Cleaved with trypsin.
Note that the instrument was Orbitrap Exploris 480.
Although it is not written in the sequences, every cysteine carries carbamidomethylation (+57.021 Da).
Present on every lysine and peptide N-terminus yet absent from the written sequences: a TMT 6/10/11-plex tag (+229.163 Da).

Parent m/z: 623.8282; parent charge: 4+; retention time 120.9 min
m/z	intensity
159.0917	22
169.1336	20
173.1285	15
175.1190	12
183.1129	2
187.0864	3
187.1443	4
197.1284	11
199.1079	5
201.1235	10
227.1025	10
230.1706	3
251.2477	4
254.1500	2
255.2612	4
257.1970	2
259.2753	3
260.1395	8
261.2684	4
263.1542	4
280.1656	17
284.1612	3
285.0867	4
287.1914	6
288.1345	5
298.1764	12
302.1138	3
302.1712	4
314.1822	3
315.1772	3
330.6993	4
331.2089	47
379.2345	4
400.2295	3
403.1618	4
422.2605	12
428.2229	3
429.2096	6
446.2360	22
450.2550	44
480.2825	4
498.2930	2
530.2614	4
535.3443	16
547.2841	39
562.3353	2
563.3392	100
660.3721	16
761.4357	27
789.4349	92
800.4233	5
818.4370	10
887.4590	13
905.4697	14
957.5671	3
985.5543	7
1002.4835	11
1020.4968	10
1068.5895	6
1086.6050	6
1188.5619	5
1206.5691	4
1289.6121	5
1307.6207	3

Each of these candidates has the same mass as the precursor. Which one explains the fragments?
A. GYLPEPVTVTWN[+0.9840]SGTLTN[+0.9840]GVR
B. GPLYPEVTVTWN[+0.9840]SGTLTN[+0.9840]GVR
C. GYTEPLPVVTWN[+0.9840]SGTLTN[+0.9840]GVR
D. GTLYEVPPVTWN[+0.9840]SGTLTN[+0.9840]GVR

A - GYLPEPVTVTWN[+0.9840]SGTLTN[+0.9840]GVR. Per candidate, the matched b and y ions number 16 for A, 13 for B, 13 for C and 12 for D.

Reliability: almost certain, 99%
Ions assigned: 159.0917 -> immonium W, 169.1336 -> int(PV-CO), 173.1285 -> int(VT-CO), 175.1190 -> y1+, 183.1129 -> int(VT-H2O), 197.1284 -> int(PV), 199.1079 -> int(PE-CO), 201.1235 -> int(VT), 227.1025 -> int(PE), 230.1706 -> tag ion, 260.1395 -> int(TW-CO), 280.1656 -> int(PVT-H2O), 284.1612 -> int(TVT-H2O), 287.1914 -> b1+, 288.1345 -> int(TW), 298.1764 -> int(PVT), 302.1138 -> int(WN[+0.9840]), 302.1712 -> int(TVT), 314.1822 -> y3-NH3+, 331.2089 -> y3+, 403.1618 -> int(TWN[+0.9840]), 422.2605 -> a2+, 428.2229 -> y4-H2O+, 429.2096 -> y4-NH3+, 446.2360 -> y4+, 450.2550 -> b2+, 498.2930 -> int(PVTVT), 530.2614 -> y5-NH3+, 535.3443 -> a3+, 547.2841 -> y5+, 563.3392 -> b3+, 660.3721 -> y6+, 761.4357 -> a5+, 789.4349 -> b5+, 800.4233 -> y8-H2O+, 818.4370 -> y8+, 887.4590 -> y9-H2O+, 905.4697 -> y9+, 957.5671 -> a7+, 985.5543 -> b7+, 1002.4835 -> y10-H2O+, 1020.4968 -> y10+, 1068.5895 -> b8-H2O+, 1086.6050 -> b8+, 1188.5619 -> y11-H2O+, 1206.5691 -> y11+, 1289.6121 -> y12-H2O+, 1307.6207 -> y12+